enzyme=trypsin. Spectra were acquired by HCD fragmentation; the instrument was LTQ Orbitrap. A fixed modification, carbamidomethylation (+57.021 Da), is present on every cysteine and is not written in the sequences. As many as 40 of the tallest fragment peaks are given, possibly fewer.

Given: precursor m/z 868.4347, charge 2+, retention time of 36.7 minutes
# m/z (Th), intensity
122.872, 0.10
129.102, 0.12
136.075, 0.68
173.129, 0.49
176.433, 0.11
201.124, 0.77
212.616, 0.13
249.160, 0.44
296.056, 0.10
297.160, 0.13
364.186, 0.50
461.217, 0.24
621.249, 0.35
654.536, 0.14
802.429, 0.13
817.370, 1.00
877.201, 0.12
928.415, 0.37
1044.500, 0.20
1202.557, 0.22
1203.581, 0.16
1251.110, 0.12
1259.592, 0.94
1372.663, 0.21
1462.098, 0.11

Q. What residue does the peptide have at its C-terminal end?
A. Lysine (K)

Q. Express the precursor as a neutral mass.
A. 1734.855 Da. Working: subtract the proton mass 1.00728 from the m/z, then multiply by 2.

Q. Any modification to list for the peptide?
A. No reportable modification.

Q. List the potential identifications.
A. {"TVYIGGTVQPVCGPCK": "99%"}

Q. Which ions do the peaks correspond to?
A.
- y1-H2O, 129.102
- immonium Y, 136.075
- a2, 173.129
- b2, 201.124
- b3, 364.186
- y4, 461.217
- y5, 621.249
- y7, 817.370
- y9, 1044.500
- y11, 1202.557
- y12, 1259.592
- y13, 1372.663

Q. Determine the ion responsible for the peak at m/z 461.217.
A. At m/z 461.217 the ion is y4, which denotes the last 4 residues (GPCK), charge 1+.

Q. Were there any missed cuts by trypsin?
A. It has none.

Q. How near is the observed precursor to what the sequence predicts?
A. The calculated m/z is 868.4289, so the error is +6.6 ppm.

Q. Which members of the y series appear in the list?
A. y4, y5, y7, y9, y11, y12 and y13.